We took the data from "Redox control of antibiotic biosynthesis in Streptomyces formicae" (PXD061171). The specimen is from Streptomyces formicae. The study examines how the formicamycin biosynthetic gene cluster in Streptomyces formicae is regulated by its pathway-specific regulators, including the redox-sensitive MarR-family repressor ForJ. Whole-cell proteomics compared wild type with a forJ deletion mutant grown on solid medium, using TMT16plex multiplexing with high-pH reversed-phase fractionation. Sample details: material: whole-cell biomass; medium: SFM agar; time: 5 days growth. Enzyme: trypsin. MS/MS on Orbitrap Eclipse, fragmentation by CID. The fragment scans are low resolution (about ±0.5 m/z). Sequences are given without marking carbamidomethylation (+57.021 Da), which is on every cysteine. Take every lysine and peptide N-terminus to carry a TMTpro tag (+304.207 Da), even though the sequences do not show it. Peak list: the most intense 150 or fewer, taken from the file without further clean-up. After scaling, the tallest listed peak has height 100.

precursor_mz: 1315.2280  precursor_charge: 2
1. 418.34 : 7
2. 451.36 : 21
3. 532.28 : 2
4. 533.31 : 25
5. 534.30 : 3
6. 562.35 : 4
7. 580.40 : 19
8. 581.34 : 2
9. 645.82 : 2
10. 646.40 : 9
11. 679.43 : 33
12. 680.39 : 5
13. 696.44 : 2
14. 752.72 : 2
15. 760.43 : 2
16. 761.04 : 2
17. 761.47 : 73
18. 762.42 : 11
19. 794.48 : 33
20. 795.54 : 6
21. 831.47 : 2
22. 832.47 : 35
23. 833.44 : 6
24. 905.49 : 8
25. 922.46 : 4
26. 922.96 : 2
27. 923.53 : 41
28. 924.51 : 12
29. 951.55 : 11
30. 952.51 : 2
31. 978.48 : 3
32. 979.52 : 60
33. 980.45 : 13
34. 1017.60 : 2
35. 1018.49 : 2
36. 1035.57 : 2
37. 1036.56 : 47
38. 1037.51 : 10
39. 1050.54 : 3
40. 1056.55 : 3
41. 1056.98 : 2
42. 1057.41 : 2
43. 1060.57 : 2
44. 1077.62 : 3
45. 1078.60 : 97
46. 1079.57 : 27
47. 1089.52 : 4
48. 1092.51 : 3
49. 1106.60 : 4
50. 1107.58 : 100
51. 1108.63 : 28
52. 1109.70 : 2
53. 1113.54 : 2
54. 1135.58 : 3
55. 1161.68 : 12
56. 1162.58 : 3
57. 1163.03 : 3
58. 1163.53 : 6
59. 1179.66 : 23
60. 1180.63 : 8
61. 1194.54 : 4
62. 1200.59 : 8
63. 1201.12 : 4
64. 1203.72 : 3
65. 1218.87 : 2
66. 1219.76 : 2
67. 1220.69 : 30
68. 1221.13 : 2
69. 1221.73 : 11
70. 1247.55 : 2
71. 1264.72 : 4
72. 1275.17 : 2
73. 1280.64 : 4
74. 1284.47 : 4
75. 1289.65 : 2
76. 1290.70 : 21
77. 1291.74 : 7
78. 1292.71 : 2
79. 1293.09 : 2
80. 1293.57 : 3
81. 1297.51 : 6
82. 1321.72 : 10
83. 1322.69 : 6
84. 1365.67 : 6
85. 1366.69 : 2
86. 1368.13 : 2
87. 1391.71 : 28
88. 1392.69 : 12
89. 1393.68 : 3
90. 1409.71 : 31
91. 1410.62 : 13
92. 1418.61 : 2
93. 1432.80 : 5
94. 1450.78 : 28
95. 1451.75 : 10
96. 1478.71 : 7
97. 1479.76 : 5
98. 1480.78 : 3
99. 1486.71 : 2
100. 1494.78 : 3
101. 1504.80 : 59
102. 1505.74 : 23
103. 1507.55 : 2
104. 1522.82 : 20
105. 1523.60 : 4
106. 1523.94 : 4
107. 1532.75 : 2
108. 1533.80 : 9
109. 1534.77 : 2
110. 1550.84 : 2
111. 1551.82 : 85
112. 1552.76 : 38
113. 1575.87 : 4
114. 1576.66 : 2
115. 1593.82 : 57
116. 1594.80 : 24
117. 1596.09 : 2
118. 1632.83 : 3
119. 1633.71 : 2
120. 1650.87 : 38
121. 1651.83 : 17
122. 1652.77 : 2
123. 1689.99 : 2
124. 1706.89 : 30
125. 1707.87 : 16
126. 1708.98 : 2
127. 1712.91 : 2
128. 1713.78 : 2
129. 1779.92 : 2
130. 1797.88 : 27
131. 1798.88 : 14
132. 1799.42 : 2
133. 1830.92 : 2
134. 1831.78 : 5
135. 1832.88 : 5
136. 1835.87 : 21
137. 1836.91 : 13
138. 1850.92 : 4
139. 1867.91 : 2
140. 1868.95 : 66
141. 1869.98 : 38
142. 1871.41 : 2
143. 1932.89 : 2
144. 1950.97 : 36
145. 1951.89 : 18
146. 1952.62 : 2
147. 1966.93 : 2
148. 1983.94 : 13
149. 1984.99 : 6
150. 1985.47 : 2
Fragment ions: y1 +K = 451.36, y2 +E = 580.40, y3 +V = 679.43, y4 +D = 794.48, y5 +E = 923.53, y6 +L = 1036.56, y7 +A = 1107.58, y8 +I = 1220.69, y9 +T = 1321.72, y10 +E = 1450.78, y11 +T = 1551.82, y12 +V = 1650.87, y13 +F = 1797.88, y14 +A = 1868.95, y15 +D = 1983.94, y17^2 +DL = 1106.60, b1 +L = 418.34, b2 +D = 533.31, b3 +L = 646.40, b4 +D = 761.47, b5 +A = 832.47, b6 +F = 979.52, b7 +V = 1078.60, b8 +T = 1179.66, b10 +ET = 1409.71, b11 +I = 1522.82, b12 +A = 1593.82, b13 +L = 1706.89, b14 +E = 1835.87, b15 +D = 1950.97, y2-H2O = 562.35, y5-H2O = 905.49, y7-H2O = 1089.52, y8-NH3 = 1203.72, y10-H2O = 1432.80, y11-H2O = 1533.80, y12-H2O = 1632.83, y13-H2O = 1779.92, y14-H2O = 1850.92, b7-H2O = 1060.57, b8-H2O = 1161.68, b9-H2O = 1290.70, b10-H2O = 1391.71, b11-H2O = 1504.80, b12-H2O = 1575.87, b15-H2O = 1932.89, a6 = 951.55, a7 = 1050.54, a9 = 1280.64, a11 = 1494.78, b2 isotope = 534.30, y2 isotope = 581.34, y3 isotope = 680.39, b4 isotope = 762.42, y4 isotope = 795.54, b5 isotope = 833.44, y5 isotope = 924.51, b6 isotope = 980.45, y6 isotope = 1037.51, b7 isotope = 1079.57, y7 isotope = 1108.63, b8 isotope = 1180.63, b9-H2O isotope = 1291.74, y9 isotope = 1322.69, b10-H2O isotope = 1392.69, b10 isotope = 1410.62, y10 isotope = 1451.75, b11-H2O isotope = 1505.74, y11 isotope = 1552.76, b12 isotope = 1594.80, y12-H2O isotope = 1633.71, y12 isotope = 1651.83, b13 isotope = 1707.87, y13 isotope = 1798.88, b14 isotope = 1836.91, y14 isotope = 1869.98, b15 isotope = 1951.89, y15 isotope = 1984.99
Putative peptide: LDLDAFVTETIALEDVEK (99%)
Formula: C106[13C]14H195N21[15N]4O39
Monoisotopic mass: 2628.4395 Da
Mass error: +0.7 ppm
Share of listed intensity explained: 89%
Bond coverage: 17 of 17
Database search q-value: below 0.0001
From protein: Formaldehyde dehydrogenase MscR, NAD/mycothiol-dependent / S-nitrosomycothiol reductase MscR (KY5_7790, A0A291QMM6)
Order not shown by the fragments: none